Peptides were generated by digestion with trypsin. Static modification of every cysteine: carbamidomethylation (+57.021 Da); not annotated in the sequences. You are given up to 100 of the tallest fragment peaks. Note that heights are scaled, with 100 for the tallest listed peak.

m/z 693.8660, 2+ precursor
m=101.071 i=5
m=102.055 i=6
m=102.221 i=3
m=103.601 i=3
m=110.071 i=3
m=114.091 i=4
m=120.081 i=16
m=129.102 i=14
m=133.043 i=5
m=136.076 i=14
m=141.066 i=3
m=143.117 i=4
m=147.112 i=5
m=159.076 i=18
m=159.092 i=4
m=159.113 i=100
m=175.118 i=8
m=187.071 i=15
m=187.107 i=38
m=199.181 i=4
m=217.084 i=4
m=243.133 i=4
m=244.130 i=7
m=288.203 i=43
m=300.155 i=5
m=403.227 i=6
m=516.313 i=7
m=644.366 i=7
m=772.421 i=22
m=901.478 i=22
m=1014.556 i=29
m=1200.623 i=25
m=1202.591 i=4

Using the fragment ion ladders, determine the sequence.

With m/z 693.8660 and charge 2+, the precursor has a neutral mass of 1385.717 Da.

The y ions, taken from the C-terminus, build up from water plus a proton (19.018):
y1 175.118: +156.100 = R
y2 288.203: +113.085 = L/I
y3 403.227: +115.024 = D
y4 516.313: +113.086 = L/I
y5 644.366: +128.053 = Q
y6 772.421: +128.055 = Q
y7 901.478: +129.057 = E
y8 1014.556: +113.078 = L/I
y? 1200.623: +186.067 = a mass that would fit W, or A + D, or E + G
MH+ exceeds the last y ion by 186.10, corresponding to a mass that would fit S + V

The b series is read from the N-terminus and starts from a proton (1.007):
b2 187.107: +186.100 = a mass that would fit S + V
b3 244.130: +57.023 = G

From b 244.130, y 1014.556 and the neutral mass: 129.05 = E

Together the steps give <186.100>GELEQQLDLR, with each open stretch written as its mass. I and L are not distinguished.

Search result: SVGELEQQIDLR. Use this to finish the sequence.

Gap 186.100 -> SV (186.100)
Total: 1385.715 Da calculated, 1385.717 Da from the precursor.

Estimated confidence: very high, 99%
Identified fragments: {"imm. Q": 101.071, "imm. E": 102.055, "internal GE-CO": 159.076, "a2": 159.113, "y1": 175.118, "internal GE": 187.071, "b2": 187.107, "internal EL": 243.133, "b3": 244.130, "y2": 288.203, "internal GEL": 300.155, "y3": 403.227, "y4": 516.313, "y5": 644.366, "y6": 772.421, "y7": 901.478, "y8": 1014.556, "y10": 1200.623}